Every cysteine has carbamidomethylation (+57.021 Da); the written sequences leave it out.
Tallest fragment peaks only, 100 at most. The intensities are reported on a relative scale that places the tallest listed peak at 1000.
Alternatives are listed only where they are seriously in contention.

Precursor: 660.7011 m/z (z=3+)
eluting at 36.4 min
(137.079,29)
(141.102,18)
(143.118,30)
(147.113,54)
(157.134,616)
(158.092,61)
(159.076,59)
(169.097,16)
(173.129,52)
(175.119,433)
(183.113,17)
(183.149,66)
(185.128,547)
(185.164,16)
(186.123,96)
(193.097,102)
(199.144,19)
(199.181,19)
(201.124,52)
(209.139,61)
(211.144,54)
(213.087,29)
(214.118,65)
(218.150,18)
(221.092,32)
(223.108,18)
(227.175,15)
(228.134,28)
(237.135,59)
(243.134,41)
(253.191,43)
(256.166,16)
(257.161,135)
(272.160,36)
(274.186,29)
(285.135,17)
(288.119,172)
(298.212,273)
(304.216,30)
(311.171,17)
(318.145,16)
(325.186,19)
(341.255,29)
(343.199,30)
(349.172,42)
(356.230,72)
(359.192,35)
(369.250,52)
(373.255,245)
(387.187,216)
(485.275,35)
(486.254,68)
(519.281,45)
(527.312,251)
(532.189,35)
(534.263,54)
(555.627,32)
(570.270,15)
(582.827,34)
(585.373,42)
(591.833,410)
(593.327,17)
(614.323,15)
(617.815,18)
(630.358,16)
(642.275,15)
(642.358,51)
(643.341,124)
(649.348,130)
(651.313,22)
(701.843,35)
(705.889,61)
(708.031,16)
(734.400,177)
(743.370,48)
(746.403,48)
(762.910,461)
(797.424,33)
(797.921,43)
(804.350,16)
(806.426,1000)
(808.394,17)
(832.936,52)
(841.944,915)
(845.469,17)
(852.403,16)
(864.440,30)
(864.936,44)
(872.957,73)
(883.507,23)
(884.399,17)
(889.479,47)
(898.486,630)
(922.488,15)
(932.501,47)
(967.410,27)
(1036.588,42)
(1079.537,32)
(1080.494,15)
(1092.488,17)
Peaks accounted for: y15(2+) (806.426), y16(2+) (841.944), y17(2+) (898.486), a2 (157.134), b2 (185.128), y14(2+) (762.910), y1 (175.119), y10(2+) (591.833), b3 (298.212), y9(2+) (527.312), y13(2+) (734.400), y11(2+) (649.348), y3-H2O(2+) (186.123), y12(2+) (705.889), y1-NH3 (158.092), int AS (159.076), b4 (369.250), y16-H2O(2+) (832.936), y17-H2O(2+) (889.479), y15-H2O(2+) M+1 (797.921), y9-NH3 (1036.588), y5 (585.373), int LAS (272.160), y10-H2O(2+) (582.827), y15-H2O(2+) (797.424), a4 (341.255), int GGL (228.134), int IL-CO (199.181), int IL (227.175)
ID: AILASGGLDEPSQRPVLTR, probability 0.99
Mass error: +0.7 ppm
Share of listed intensity explained: 68%
Cleavages seen: 11 of 18
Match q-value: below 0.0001
From protein: Response regulator transcription factor (H16_B2087, Q0JZF5)
Organism: Cupriavidus necator

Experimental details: Sample from Cupriavidus necator H16. The study asks how the chemolithoautotroph Cupriavidus necator H16 allocates its proteome across growth conditions. Cells were grown in chemostats limited by fructose, formate, succinate or ammonium, with the dilution (growth) rate raised stepwise from 0.05 to 0.25 per hour. Steady-state proteomes were quantified label-free and used to constrain a resource balance analysis model. Sample details: strain: H16 (DSM 428); genome: GCA_000009285.2; material: whole cells; setting: chemostat steady state; medium: minimal medium, ammonium limitation (fructose carbon source); dilution rate: 0.20 per hour. Digestion protease: trypsin. Acquired on Q Exactive HF with HCD.